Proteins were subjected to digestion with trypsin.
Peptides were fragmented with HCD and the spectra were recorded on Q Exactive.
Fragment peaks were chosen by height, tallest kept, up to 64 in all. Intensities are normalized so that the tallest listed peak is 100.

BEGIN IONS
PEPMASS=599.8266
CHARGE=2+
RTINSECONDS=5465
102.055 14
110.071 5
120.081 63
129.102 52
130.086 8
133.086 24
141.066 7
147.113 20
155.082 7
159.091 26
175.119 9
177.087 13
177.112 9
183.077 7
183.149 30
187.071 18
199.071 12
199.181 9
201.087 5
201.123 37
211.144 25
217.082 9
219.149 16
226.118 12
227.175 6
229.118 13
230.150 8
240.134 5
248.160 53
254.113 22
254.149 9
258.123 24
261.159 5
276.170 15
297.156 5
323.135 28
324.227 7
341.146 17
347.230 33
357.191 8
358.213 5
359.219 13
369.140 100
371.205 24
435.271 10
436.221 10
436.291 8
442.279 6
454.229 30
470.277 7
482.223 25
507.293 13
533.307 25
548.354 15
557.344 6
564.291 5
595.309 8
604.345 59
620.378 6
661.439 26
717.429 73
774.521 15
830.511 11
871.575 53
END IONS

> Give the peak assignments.
129.102,y_1-18
130.086,y_1-17
147.113,y_1
155.082,a_2
159.091,imm. W
183.077,b_2
187.071,int AD
199.181,int II-28
201.123,int VT
226.118,a_3
227.175,int II
229.118,int DI
230.150,y_2-18
248.160,y_2
254.113,b_3
258.123,int AW
341.146,a_4
347.230,y_3
357.191,int AWV
359.219,y_6^2
369.140,b_4
371.205,int IAW
454.229,a_5
470.277,int IAWV
482.223,b_5
533.307,y_4
595.309,b_6
604.345,y_5
717.429,y_6
830.511,y_7

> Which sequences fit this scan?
{"[Gln->pyro-Glu]-QAADIIAWVTK": "very high, 99%"}

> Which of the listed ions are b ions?
b2, b3, b4, b5 and b6.

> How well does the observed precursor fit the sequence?
The error is -0.6 ppm relative to the theoretical m/z of 599.8270.

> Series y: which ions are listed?
y1, y2, y3, y4, y5, y6 and y7.

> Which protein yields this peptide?
Protein disulfide-isomerase (Pdi, P54399), residues 121 to 131.